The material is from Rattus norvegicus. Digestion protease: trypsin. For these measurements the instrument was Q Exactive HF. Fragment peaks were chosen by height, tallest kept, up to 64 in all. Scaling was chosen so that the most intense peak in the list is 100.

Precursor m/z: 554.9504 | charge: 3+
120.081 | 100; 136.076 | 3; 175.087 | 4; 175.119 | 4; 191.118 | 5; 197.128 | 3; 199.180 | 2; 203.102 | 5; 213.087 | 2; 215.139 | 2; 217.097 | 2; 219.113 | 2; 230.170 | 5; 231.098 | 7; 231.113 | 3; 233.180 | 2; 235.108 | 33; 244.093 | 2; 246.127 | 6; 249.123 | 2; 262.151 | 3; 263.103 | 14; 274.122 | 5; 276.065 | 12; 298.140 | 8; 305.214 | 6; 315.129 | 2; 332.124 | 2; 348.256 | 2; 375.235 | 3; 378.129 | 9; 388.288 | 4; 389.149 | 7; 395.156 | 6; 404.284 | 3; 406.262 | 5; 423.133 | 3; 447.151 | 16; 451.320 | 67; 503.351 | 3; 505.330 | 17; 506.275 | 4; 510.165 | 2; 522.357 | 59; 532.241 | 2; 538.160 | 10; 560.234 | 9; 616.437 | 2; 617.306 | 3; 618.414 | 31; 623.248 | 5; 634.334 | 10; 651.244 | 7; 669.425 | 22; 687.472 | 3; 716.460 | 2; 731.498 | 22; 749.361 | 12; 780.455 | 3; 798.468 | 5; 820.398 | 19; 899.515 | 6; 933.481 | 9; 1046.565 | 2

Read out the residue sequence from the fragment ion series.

For precursor m/z 554.9504 and charge 3+: neutral mass 1661.829 Da.

In the y series, reading runs from the C-terminus and begins at water plus a proton (19.018):
y1 451.320: +432.302 = K(+304.21)
y2 522.357: +71.037 = A
y3 669.425: +147.068 = F
y4 798.468: +129.043 = E
y5 899.515: +101.047 = T
From the final y ion to the whole peptide (MH+): 763.32 = unidentified residues

For the b series, read from the N-terminus and start from a proton (1.007):
b2 263.103: +262.096 = perhaps D + F, or M + M (order unknown)
b3 378.129: +115.026 = D
b4 538.160: +160.031 = C(+57.02)
b5 651.244: +113.084 = L/I

b 651.244 plus y 899.515 differs from the neutral mass plus two protons by 113.08 = L/I

What the steps support is (262.096 Da)DC[+57.0215]LLTEFAK[+304.2071]; they leave the rest open. L stands for leucine or isoleucine, which have the same mass.

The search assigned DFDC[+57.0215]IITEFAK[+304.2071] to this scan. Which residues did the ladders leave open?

- DF: calculated 262.095, observed 262.096
Its calculated mass is 1661.830 Da, and the precursor gives 1661.829.

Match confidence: 99%
Ion assignments: imm. F 120.081, int. FA-CO 191.118, int. IT-H2O 197.128, int. TE-CO 203.102, int. TE-H2O 213.087, int. IT 215.139, int. FA 219.113, int. TE 231.098, a2 235.108, int. C[+57.0215]I-CO 246.127, b2 263.103, int. C[+57.0215]I 274.122, int. DC[+57.0215] 276.065, whole tag 305.214, b3 378.129, int. DC[+57.0215]I 389.149, int. FDC[+57.0215] 423.133, y1 451.320, y2-NH3 505.330, a4 510.165, y2 522.357, b4 538.160, a5 623.248, b5 651.244, y3 669.425, y4-H2O 780.455, y4 798.468, y5 899.515